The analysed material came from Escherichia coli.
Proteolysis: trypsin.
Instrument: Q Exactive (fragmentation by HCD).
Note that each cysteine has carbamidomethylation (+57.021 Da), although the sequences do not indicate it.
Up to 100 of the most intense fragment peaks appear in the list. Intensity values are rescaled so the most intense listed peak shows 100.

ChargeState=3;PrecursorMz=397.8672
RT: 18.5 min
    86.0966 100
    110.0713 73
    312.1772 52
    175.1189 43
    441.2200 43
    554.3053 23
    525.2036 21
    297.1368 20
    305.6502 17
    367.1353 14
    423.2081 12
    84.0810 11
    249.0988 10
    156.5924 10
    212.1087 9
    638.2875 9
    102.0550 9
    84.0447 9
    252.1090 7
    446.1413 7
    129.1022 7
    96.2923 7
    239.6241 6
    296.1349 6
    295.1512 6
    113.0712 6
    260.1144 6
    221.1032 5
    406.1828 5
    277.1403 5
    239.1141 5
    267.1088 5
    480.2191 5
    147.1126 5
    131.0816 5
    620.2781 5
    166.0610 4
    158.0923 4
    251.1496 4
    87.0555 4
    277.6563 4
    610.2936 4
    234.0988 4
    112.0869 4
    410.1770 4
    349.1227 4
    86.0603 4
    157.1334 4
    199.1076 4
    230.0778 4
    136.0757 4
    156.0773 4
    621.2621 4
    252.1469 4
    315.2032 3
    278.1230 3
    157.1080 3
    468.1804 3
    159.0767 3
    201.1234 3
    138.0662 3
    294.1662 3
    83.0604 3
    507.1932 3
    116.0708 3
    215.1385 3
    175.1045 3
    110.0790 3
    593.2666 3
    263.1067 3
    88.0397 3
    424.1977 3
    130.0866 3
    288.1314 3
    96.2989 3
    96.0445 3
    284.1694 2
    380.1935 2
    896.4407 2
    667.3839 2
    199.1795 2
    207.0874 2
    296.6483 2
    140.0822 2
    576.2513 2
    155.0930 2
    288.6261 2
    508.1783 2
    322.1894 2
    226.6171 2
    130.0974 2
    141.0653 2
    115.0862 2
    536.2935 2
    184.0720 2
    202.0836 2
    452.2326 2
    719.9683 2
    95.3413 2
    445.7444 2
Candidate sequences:
* GTHNDLLEHR	very high
Modified residues: none; Formula: C49H78N18O17; Theoretical neutral mass: 1190.5792 Da; Bond coverage: 8 of 9; Protein: ATP-dependent lipid A-core flippase (msbA, P60753)
Peak identities: 84.0447 imm(E-H2O); 86.0966 imm(L/I); 87.0555 imm(N); 88.0397 imm(D); 102.0550 imm(E); 110.0713 imm(H); 112.0869 imm(R-NH3); 131.0816 a2; 141.0653 b2-H2O; 156.5924 y2^2; 157.1080 y1-H2O; 158.0923 y1-NH3; 159.0767 b2; 175.1189 y1; 202.0836 int. ND-CO; 212.1087 y3-H2O^2; 221.1032 int. TH-H2O; 230.0778 int. ND; 239.1141 int. TH; 249.0988 int. EH-H2O; 252.1090 int. HN; 263.1067 b5^2; 267.1088 int. EH; 277.6563 y4^2; 278.1230 b3-H2O; 294.1662 y2-H2O; 295.1512 y2-NH3; 296.1349 b3; 312.1772 y2; 367.1353 int. HND; 380.1935 int. LEH; 410.1770 b4; 423.2081 y3-H2O; 424.1977 y3-NH3; 441.2200 y3; 468.1804 int. THND; 480.2191 int. HNDL; 507.1932 b5-H2O; 508.1783 b5-NH3; 525.2036 b5; 536.2935 y4-H2O; 554.3053 y4; 610.2936 a6; 620.2781 b6-H2O; 621.2621 b6-NH3; 638.2875 b6; 667.3839 y5